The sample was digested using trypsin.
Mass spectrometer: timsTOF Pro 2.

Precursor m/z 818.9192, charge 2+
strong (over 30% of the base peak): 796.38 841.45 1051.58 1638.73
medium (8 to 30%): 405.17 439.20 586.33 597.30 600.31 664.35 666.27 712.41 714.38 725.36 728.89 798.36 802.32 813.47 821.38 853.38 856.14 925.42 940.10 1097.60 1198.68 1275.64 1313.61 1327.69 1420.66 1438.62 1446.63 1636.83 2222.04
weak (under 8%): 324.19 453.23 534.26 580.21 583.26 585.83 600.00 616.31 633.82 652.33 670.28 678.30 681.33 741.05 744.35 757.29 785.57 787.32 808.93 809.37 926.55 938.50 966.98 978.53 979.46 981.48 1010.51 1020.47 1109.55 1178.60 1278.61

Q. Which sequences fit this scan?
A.
1. TVRQNLEPLFEQY | secure

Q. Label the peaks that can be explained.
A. [(796.38, "y6"), (925.42, "y7"), (712.41, "b6"), (841.45, "b7"), (938.50, "b8"), (1051.58, "b9"), (1327.69, "b11"), (664.35, "b11 2+"), (681.33, "y5-H2O"), (1636.83, "precursor")]

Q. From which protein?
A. Keratin, type II cytoskeletal 5 (KRT5, P13647), residues 210 to 222 (shared; other genes: 3).

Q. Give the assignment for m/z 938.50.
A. The identity of the m/z 938.50 peak is b8: the first 8 residues (TVRQNLEP), charge 1+.